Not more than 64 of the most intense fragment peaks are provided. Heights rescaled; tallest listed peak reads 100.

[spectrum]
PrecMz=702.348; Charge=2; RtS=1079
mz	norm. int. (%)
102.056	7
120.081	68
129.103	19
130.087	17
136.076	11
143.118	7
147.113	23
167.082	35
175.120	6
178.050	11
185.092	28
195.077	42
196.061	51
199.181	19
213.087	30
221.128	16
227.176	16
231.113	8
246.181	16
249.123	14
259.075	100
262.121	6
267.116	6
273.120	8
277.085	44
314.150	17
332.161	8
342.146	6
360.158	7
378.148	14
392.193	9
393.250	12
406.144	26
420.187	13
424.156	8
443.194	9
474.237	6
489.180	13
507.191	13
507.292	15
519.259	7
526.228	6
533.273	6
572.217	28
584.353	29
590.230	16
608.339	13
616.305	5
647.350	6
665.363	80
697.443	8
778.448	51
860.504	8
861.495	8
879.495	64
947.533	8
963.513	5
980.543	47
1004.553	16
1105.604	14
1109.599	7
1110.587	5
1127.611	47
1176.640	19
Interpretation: EM(+15.99)FTTLGTNFVK
Chance of being right: 0.99
Elemental formula: C63H98N14O20S | Calculated monoisotopic mass: 1402.6803 Da | Matched intensity: 62% | Cleavages seen: 10 of 11 | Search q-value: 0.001 | Observed mass: 1402.681 Da | Order taken from the database: E1-M2
Peaks accounted for: a1 102.06, imm F 120.08, y1-18 129.10, y1-17 130.09, y1 147.11, b2-64 213.09, internal-FT-28 221.13, internal-FT-18 231.11, y2 246.18, internal-FT 249.12, b2-18 259.08, internal-NF 262.12, internal-GTN 273.12, b2 277.09, b3-64 360.16, y3 393.25, b3-18 406.14, internal-GTNF 420.19, b3 424.16, b4-18 507.19, y4 507.29, y5 608.34, y6-18 647.35, y6 665.36, y7 778.45, y8 879.50, y9-17 963.51, y9 980.54, y10-18 1109.60, y10-17 1110.59, y10 1127.61

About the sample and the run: Sample conditions: organism: Anoplocephala perfoliata; material: excretory-secretory products (culture supernatant of adult worms); medium: supplemented DMEM; time: 5 h in vitro maintenance. Digestion of the proteins employed trypsin. The spectra were recorded on Q Exactive HF.